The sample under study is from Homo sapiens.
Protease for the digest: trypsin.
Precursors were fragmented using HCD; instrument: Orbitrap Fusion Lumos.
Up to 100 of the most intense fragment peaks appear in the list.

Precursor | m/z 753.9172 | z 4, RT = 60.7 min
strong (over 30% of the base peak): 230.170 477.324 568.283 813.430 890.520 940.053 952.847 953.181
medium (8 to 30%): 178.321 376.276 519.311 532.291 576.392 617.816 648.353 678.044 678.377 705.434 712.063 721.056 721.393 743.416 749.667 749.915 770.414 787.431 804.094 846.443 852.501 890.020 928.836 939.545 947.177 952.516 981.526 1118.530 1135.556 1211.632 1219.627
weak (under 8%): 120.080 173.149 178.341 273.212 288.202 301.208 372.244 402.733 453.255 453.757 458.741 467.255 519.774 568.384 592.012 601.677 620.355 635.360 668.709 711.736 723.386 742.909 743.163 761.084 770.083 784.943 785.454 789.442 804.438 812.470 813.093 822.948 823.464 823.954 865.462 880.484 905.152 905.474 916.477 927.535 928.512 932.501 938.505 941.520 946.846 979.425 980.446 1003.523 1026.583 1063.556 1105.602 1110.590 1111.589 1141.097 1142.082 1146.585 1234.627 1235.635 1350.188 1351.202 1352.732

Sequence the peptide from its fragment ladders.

The neutral mass is 3011.640 Da for the 4+ precursor at m/z 753.9172.

y fragments, read from the C-terminus, starting with one water and one proton (19.018):
y1 376.276: +357.258 = K(+229.16)
y2 477.324: +101.048 = T
y3 576.392: +99.068 = V
y4 705.434: +129.042 = E
y5 852.501: +147.067 = F
y7 1110.590: +258.089 = perhaps E + E
y8 1211.632: +101.042 = T
MH+ - last y ion: 1801.01 = residues left unassigned

Reading the b ions from the N-terminus, with a proton (1.007) as the start:
b1 301.208: +300.201 = A with the terminal +229.16
b2 372.244: +71.036 = A
b3 519.311: +147.067 = F
b4 648.353: +129.042 = E
b? 1135.556: +487.203 = residues left unassigned
b? 1234.627: +99.071 = V

b 1234.627 plus y 1211.632 differs from the neutral mass plus two protons by 567.40 = residues left unassigned

Together the steps give [+229.1629]-AAFE[487.203 Da]V[567.40 Da]T[258.089 Da]FEVTK[+229.1629], with each open stretch written as its mass.

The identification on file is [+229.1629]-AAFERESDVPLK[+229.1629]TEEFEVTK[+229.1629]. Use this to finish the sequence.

487.203 = RESD (calculated 487.203)
567.40 = PLK[+229.1629] (calculated 567.395)
258.089 = EE (calculated 258.085)
Peptide mass: 3011.642 Da (calculated).

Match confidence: almost certain, 99%
Assignments: 120.08: imm F, 230.17: cleaved tag, 273.21: a1, 301.21: b1, 372.24: b2, 376.28: y1, 402.73: b5(2+), 458.74: b6-NH3(2+), 467.26: b6(2+), 477.32: y2, 519.31: b3, 568.28: b8(2+), 576.39: y3, 617.82: b9(2+), 648.35: b4, 678.04: b14(3+), 678.38: b14(3+)+i, 705.43: y4, 721.06: b15(3+), 721.39: b15(3+)+i, 749.67: p-NH3(4+), 749.92: p-NH3(4+)+i, 770.08: b16(3+), 770.41: b16(3+)+i, 784.94: y9(2+), 787.43: b5-NH3, 813.09: b17(3+), 852.50: y5, 890.02: y11(2+), 890.52: y11(2+)+i, 916.48: b6-NH3, 927.54: PLK[+229.1629]TEE internal, 939.55: y12(2+), 940.05: y12(2+)+i, 1110.59: y7, 1118.53: b8-NH3, 1135.56: b8, 1211.63: y8, 1234.63: b9, 1235.64: b9+i